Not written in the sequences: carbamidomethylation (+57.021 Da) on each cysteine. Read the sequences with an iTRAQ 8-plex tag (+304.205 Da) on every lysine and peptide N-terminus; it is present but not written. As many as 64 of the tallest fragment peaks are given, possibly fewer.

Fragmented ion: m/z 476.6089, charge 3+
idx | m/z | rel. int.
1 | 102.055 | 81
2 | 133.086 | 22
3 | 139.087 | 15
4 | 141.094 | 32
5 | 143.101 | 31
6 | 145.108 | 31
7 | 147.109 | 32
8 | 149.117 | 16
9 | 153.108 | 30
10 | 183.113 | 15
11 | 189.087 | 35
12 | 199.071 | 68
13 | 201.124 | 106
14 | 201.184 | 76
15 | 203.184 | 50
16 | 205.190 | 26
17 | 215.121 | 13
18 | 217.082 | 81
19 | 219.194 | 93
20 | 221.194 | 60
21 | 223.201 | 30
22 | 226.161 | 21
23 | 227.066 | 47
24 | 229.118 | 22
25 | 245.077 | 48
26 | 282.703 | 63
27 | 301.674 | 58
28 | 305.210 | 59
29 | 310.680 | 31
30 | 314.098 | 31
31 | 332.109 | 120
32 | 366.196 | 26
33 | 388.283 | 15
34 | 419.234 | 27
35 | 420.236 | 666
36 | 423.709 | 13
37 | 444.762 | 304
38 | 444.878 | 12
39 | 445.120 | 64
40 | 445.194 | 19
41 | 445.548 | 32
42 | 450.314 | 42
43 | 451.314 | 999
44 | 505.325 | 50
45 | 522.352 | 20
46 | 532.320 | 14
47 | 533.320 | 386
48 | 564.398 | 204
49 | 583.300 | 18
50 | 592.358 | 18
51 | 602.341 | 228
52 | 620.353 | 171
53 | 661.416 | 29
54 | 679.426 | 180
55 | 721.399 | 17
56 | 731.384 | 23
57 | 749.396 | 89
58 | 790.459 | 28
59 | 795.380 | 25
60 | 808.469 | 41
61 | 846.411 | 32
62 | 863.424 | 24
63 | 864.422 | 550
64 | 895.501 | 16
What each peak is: imm(E) at 102.055; IS-H2O internal at 183.113; SE-CO internal at 189.087; SE-H2O internal at 199.071; IS internal at 201.124; SE internal at 217.082; y1²⁺ at 226.161; ED-H2O internal at 227.066; DI internal at 229.118; ED internal at 245.077; y2²⁺ at 282.703; tag ion at 305.210; SED-H2O internal at 314.098; SED internal at 332.109; b1 at 420.236; ISED internal at 445.194; y1 at 451.314; a2 at 505.325; b2 at 533.320; y2 at 564.398; a3 at 592.358; b3-H2O at 602.341; b3 at 620.353; y3-H2O at 661.416; y3 at 679.426; a4 at 721.399; b4-H2O at 731.384; b4 at 749.396; y4-H2O at 790.459; y4 at 808.469; b5-H2O at 846.411; b5 at 864.422; y5 at 895.501
Candidate: DISEDIK - fairly confident, 90% or DISEDLK - doubtful, 10%
Leucine and isoleucine cannot be told apart here.
PTMs: only the fixed ones
Molecular formula: C48[13C]14H106N14[15N]2O21
Monoisotopic mass: 1426.8129 Da
Precursor error: -5.6 ppm
Matched intensity: 78%
Stretches of unproven order: none

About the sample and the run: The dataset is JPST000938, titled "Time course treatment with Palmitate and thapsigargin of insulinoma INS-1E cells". The sample originates from Rattus rattus. Proteins digested, iTRAQ 8-plex labelled, pooled, fractionated by liquid chromatography (fractions each run separately), analysed by LC-MS/MS on LTQ Orbitrap Velos. Sample details: material: INS-1E insulinoma cells; strain: INS-1E. The protease used was trypsin. These are HCD spectra acquired on LTQ Orbitrap Velos.